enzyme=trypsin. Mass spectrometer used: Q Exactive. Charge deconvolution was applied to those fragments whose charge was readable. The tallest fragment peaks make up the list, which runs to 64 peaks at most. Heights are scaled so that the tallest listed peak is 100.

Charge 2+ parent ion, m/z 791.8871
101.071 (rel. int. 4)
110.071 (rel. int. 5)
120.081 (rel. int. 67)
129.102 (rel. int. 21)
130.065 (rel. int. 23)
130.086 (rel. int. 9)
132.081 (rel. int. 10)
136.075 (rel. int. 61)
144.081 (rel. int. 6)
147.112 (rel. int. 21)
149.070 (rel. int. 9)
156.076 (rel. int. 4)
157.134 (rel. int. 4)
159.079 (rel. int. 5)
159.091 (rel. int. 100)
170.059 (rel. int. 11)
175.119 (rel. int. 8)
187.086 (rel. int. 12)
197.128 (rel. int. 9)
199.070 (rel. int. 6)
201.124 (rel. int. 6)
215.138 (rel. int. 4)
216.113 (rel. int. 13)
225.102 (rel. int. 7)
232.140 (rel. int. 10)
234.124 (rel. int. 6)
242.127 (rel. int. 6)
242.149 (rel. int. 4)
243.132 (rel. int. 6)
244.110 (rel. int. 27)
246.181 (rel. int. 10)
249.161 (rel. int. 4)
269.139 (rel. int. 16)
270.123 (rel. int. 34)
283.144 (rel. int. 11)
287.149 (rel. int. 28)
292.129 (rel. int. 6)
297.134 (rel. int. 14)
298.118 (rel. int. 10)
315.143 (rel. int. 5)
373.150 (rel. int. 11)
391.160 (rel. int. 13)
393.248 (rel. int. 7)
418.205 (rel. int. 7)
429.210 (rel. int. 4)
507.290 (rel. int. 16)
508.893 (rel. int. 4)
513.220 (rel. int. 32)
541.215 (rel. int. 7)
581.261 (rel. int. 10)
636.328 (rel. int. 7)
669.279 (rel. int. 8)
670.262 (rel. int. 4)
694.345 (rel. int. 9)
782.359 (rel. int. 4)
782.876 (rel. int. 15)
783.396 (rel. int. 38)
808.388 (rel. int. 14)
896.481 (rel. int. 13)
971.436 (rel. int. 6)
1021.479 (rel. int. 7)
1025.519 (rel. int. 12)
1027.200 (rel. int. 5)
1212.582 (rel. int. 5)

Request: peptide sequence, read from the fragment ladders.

The neutral mass of the precursor (m/z 791.8871, 2+) is 1581.760 Da.

y series, C-terminal residue first, counted from water plus a proton (19.018):
y1 147.112: +128.094 = K
y2 246.181: +99.069 = V
y3 393.248: +147.067 = F
y4 507.290: +114.042 = N
y5 636.328: +129.038 = E
y6 783.396: +147.068 = F
y7 896.481: +113.085 = L/I
y8 1025.519: +129.038 = E
Gap between the last y ion and the whole peptide (MH+): 557.25 = a gap, not read here

From these steps alone: <557.25>ELFENFVK. L is written for L/I.

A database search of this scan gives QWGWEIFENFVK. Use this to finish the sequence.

557.25 Da is QWGW, whose residues add up to 557.239.
The whole peptide comes to 1581.762 Da, against 1581.760 measured.

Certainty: firm, 99%
Peak identities: 101.07 -> a1+; 120.08 -> F immonium; 129.10 -> y1-H2O+; 130.09 -> y1-NH3+; 147.11 -> y1+; 159.09 -> W immonium; 215.14 -> int EI-CO; 243.13 -> int EI; 246.18 -> y2+; 287.15 -> a2+; 297.13 -> b2-H2O+; 298.12 -> b2-NH3+; 315.14 -> b2+; 373.15 -> int GWE; 391.16 -> int FEN; 393.25 -> y3+; 429.21 -> int WEI; 507.29 -> y4+; 541.22 -> b4-NH3+; 636.33 -> y5+; 669.28 -> b5-H2O+; 670.26 -> b5-NH3+; 782.36 -> b6-H2O+; 782.88 -> prec-H2O++; 783.40 -> y6+; 896.48 -> y7+; 1025.52 -> y8+